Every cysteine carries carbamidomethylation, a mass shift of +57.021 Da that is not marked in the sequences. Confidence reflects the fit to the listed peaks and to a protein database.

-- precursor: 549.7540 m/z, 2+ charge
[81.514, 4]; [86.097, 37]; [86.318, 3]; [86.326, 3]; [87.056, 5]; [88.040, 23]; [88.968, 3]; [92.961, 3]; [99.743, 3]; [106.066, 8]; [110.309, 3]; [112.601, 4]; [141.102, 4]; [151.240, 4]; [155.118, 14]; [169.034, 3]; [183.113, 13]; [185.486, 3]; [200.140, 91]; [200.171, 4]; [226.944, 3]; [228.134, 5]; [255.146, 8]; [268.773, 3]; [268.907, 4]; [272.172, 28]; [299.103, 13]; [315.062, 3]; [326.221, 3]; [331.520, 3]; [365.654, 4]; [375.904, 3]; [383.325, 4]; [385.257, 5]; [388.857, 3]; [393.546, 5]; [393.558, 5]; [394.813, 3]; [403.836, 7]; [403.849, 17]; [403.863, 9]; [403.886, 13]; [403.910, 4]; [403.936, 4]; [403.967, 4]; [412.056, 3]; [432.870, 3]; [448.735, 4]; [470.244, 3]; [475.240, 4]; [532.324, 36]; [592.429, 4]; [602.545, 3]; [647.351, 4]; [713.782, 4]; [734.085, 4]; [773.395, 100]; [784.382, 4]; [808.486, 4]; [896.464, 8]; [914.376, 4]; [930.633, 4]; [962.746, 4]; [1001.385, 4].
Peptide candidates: {"NIGS(ph)DFIPR": 0.99}
Chemical formula: C45H72N13O17P; Theoretical neutral mass: 1097.4907 Da; Precursor error: +2.5 ppm; Backbone bonds with an ion: 5 of 8; Species: Homo sapiens; Precursor neutral mass: 1097.493 Da; Order not shown by the fragments: N1-I2, G3-S4, P8-R9
Fragment annotation:
272.172,y2
385.257,y3
532.324,y4
647.351,y5
228.134,b2
255.146,y2-NH3
773.395,y7-H3PO4
87.056,a1
200.140,a2
86.097,imm L/I
88.040,imm D

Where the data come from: The sample was obtained from Homo sapiens. Conditions of this sample: strain: U2OS expressing HA-RelA; material: HA-RelA immunoprecipitate from cell lysate; genotype: stable HA-RelA expression; extract: TiO2 phosphopeptide enrichment; medium: DMEM with 10% fetal bovine serum. Digestion enzyme: trypsin. Peptides were fragmented with CID and the spectra were recorded on Q Exactive HF.